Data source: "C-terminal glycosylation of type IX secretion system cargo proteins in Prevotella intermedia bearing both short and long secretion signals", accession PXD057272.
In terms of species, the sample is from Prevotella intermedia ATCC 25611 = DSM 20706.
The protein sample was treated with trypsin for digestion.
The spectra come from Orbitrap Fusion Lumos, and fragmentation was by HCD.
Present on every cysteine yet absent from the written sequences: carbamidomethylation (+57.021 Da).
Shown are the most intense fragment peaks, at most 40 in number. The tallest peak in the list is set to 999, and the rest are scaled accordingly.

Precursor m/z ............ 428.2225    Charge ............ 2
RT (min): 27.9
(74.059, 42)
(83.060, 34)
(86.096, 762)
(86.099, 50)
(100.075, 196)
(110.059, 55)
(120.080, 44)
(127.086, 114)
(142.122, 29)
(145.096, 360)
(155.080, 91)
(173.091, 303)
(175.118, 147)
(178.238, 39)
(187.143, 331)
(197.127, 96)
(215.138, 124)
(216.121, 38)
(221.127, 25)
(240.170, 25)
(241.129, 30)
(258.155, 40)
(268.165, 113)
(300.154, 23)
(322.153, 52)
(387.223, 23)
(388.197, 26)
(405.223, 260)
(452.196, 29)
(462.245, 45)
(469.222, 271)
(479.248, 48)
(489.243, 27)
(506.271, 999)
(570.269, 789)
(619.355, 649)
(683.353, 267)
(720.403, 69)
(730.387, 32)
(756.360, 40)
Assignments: 74.059 immonium T, 86.096 immonium L/I, 120.080 immonium F, 145.096 a2, 155.080 b2-H2O, 173.091 b2, 175.118 y1, 187.143 TI-CO internal, 197.127 TI-H2O internal, 215.138 TI internal, 258.155 y2-CH4SO, 268.165 b3-H2O, 322.153 y2, 387.223 b4, 405.223 y3-CH4SO, 452.196 y3-NH3, 469.222 y3, 506.271 y4-CH4SO, 570.269 y4, 619.355 y5-CH4SO, 683.353 y5, 720.403 y6-CH4SO
Interpretation: ATITFM[+15.9949]R (confident, 99%)
Modified residues: oxidation on M6; Elemental formula: C37H62N10O11S; Calculated monoisotopic mass: 854.4320 Da; Mass error: -1.8 ppm; Cleavages seen: 5 of 6